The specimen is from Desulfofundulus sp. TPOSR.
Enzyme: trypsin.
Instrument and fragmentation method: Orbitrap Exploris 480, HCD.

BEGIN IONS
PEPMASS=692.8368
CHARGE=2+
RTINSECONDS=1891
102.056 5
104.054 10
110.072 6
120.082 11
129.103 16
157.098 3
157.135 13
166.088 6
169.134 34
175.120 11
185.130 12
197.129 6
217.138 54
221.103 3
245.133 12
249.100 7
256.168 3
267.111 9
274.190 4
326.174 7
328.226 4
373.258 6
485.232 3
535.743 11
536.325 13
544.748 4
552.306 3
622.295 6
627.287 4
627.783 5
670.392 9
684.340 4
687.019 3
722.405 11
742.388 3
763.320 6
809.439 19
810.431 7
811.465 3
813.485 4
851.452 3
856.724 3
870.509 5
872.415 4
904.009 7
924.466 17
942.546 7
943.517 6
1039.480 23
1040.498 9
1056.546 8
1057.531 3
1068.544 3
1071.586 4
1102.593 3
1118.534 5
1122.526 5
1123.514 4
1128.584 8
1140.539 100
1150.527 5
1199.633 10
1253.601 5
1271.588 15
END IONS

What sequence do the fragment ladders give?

Precursor (2+) at m/z 692.8368: neutral mass 1383.659 Da.

Reading the y ions from the C-terminus, with water plus a proton (19.018) as the start:
y1 175.120: +156.102 = R
y2 274.190: +99.070 = V
y3 373.258: +99.068 = V
y4 536.325: +163.067 = Y
y5 722.405: +186.080 = W
y6 809.439: +87.034 = S
y7 924.466: +115.027 = D
y8 1039.480: +115.014 = D
y9 1140.539: +101.059 = T
y10 1271.588: +131.049 = M
Gap from the last y ion to MH+: 113.08 = L/I

The peptide matched here is IMTDDSWYVVR; its mass is calculated as 1383.649 Da. The steps do not tell L from I, so the letters chosen there are not shown by the ladders.

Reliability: confident
Assigned peaks:
* 175.120 = y1
* 274.190 = y2
* 373.258 = y3
* 536.325 = y4
* 722.405 = y5
* 809.439 = y6
* 924.466 = y7
* 1039.480 = y8
* 1140.539 = y9
* 1271.588 = y10
* 245.133 = b2
* 1122.526 = y9-H2O
* 1123.514 = y9-NH3
* 627.287 = y10-H2O²⁺
* 627.783 = y10-NH3²⁺
* 217.138 = a2
* 104.054 = imm. M